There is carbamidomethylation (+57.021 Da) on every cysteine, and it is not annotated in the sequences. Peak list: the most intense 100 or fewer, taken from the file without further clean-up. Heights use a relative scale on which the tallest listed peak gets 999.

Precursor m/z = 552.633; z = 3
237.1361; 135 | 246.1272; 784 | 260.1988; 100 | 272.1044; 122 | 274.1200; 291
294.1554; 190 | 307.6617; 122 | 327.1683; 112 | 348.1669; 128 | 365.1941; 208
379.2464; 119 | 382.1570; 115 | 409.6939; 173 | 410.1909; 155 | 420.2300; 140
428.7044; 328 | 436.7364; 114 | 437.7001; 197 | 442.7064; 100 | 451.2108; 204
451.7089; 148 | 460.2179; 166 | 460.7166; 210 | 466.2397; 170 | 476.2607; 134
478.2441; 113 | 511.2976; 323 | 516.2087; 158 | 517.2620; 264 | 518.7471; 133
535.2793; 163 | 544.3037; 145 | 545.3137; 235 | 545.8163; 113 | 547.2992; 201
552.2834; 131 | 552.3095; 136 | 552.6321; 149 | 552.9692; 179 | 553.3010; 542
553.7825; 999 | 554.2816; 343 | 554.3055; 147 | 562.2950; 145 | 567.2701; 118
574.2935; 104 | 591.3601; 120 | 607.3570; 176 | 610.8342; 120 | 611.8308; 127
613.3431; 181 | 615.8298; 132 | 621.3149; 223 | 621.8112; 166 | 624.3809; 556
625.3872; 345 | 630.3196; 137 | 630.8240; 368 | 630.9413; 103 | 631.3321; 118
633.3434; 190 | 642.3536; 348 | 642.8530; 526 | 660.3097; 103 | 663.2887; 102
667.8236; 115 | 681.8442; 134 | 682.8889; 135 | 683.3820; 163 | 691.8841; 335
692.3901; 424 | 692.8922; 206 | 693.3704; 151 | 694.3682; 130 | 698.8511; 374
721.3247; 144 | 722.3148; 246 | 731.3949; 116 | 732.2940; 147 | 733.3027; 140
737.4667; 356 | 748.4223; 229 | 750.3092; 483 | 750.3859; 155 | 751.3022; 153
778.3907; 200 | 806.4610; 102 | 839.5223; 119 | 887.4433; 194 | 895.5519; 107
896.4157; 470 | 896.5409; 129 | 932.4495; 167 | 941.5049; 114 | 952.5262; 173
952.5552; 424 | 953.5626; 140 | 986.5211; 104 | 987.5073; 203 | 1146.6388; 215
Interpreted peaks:
260.1988 → y2 +LK
511.2976 → y4 +NH
624.3809 → y5 +L
737.4667 → y6 +L
895.5519 → y8 +GT
952.5552 → y9 +G
545.3137 → y10++ +H
1146.6388 → y11 +G
642.3536 → y12++ +H
691.8841 → y13++ +V
748.4223 → y14++ +I
274.1200 → b2 +CI
567.2701 → b5 +VHG
409.6939 → b8++ +HGG
460.2179 → b9++ +T
630.3196 → b12++ +LLN
698.8511 → b13++ +H
379.2464 → y3-H2O
607.3570 → y5-NH3
633.3434 → y12-H2O++
682.8889 → y13-H2O++
683.3820 → y13-NH3++
451.2108 → b9-H2O++
621.3149 → b12-H2O++
246.1272 → a2
552.6321 → parent+++
294.1554 → internal VHG
365.1941 → internal LNH
451.7089 → b9-H2O++ 13C
545.8163 → y10++ 13C
552.9692 → parent+++ 13C
621.8112 → b12-H2O++ 13C
625.3872 → y5 13C
642.8530 → y12++ 13C
692.3901 → y13++ 13C
692.8922 → y13++ 13C2
953.5626 → y9 13C
Candidate: CIVHGHGGTLLNHLK (99%)
Mods: only the fixed ones; Calculated mass: 1654.8726 Da; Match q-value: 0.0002; Order not fixed by the main ion series: L14-K15

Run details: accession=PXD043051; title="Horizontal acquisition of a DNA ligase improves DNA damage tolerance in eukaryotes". Sample organism: Adineta vaga. Conditions of this sample: material: whole animal soluble protein extract. Protease: trypsin. The spectra were recorded on timsTOF Pro.